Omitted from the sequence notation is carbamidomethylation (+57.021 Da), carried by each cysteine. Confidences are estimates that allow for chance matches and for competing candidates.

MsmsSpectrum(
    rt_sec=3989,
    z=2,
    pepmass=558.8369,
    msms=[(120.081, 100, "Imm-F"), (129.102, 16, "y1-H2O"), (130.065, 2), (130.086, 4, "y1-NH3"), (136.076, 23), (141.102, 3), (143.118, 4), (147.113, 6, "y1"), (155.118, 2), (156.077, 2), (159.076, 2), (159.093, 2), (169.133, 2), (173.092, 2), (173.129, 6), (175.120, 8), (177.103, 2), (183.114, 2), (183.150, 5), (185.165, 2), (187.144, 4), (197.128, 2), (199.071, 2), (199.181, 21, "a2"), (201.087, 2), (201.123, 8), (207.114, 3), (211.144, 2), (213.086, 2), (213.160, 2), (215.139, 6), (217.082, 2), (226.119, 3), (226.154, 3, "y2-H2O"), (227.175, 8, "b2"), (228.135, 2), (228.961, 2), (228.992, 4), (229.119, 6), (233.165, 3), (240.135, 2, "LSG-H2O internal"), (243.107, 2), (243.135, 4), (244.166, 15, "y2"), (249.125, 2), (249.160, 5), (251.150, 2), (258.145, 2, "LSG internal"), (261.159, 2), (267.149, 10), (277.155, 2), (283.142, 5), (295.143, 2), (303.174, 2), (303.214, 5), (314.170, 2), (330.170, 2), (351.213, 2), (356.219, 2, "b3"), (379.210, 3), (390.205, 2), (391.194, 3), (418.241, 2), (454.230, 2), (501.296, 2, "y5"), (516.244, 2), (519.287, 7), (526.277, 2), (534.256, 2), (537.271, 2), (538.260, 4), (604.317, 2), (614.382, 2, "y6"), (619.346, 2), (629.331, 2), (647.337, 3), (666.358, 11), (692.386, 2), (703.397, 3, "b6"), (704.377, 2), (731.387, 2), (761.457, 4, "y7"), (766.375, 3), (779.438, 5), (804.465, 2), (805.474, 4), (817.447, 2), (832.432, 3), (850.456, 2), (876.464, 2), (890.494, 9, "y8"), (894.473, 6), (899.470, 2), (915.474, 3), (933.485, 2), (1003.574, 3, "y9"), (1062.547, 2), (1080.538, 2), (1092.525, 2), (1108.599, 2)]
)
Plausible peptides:
* ILEFLSGIPK (confidence 99%)
PTMs: none | Precursor error: +0.2 ppm | Bond coverage: 8 of 9 | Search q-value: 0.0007 | Neutral mass: 1115.659 Da | Order taken from the database: G7-I8

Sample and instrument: Conditions of this sample: organism: Metallosphaera javensis and Candidatus Micrarchaeota ARM-1; material: whole cells; treatment: co-culture with symbiont ARM-1. Digestion protease: trypsin. Instrument = Orbitrap Exploris 480; fragmentation = HCD.